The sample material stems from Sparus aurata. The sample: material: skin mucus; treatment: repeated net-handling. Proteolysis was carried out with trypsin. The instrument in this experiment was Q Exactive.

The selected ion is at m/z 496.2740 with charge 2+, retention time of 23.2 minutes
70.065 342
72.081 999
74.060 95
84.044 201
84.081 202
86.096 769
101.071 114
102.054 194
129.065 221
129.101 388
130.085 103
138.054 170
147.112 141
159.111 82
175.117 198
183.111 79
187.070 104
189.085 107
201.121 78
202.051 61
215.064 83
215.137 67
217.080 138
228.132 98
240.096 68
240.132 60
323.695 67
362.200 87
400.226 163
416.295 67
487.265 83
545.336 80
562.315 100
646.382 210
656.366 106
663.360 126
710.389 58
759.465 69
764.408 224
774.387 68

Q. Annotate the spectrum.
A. y1 +K 147.112 | y3 +NT 362.200 | y5 +SI 562.315 | y6 +T 663.360 | y7 +T 764.408 | b2 +AG 129.065 | b3 +V 228.132 | y1-H2O 129.101 | y1-NH3 130.085 | a2 101.071 | precursor-H2O++ 487.265 | int. VT-H2O 183.111 | int. TS 189.085 | int. VT 201.121 | imm(V) 72.081 | imm(T) 74.060 | imm(K-NH3) 84.081 | imm(L/I) 86.096

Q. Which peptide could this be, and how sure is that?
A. AGVTTSINTK, high